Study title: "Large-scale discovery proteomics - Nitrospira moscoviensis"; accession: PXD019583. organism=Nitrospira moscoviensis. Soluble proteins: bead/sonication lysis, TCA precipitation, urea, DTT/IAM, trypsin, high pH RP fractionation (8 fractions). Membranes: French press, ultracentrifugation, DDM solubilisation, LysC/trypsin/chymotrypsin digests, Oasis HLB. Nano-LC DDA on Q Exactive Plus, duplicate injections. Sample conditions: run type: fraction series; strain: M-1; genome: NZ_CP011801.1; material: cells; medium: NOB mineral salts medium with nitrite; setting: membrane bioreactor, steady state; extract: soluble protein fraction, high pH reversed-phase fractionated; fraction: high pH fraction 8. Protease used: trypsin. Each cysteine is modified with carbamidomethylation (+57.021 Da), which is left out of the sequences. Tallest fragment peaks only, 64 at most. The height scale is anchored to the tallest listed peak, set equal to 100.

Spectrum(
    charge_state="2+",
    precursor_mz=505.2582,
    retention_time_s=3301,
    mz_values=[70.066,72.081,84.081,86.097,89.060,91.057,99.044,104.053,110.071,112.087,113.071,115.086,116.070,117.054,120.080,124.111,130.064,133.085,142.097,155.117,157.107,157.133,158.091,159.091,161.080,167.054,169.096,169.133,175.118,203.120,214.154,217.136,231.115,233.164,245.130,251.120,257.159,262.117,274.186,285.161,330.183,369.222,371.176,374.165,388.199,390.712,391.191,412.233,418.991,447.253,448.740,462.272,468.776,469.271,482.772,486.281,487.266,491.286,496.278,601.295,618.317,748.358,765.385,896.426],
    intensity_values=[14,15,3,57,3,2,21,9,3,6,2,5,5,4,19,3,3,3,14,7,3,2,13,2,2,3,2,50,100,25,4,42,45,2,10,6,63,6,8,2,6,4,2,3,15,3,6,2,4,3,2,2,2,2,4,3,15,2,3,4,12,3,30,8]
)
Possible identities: {"IMFNLTDR": 0.99}
Mods: none | Molecular formula: C44H72N12O13S | Mass error: -4.4 ppm | Intensity explained: 45% | Backbone bonds with an ion: 5 of 7 | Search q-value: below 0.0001 | Source protein: Uncharacterized protein (NITMOv2_1184, A0A0K2G9I3) | Organism: Nitrospira moscoviensis | Order not fixed by the main ion series: N4-L5, T6-D7
Annotation: 86.097 immonium L/I, 104.053 immonium M, 112.087 immonium R-NH3, 120.080 immonium F, 157.107 y1-H2O, 158.091 y1-NH3, 175.118 y1, 217.136 a2, 245.130 b2, 262.117 int. FN, 374.165 y3-NH3, 391.191 y3, 601.295 y5-NH3, 618.317 y5, 748.358 y6-NH3, 765.385 y6, 896.426 y7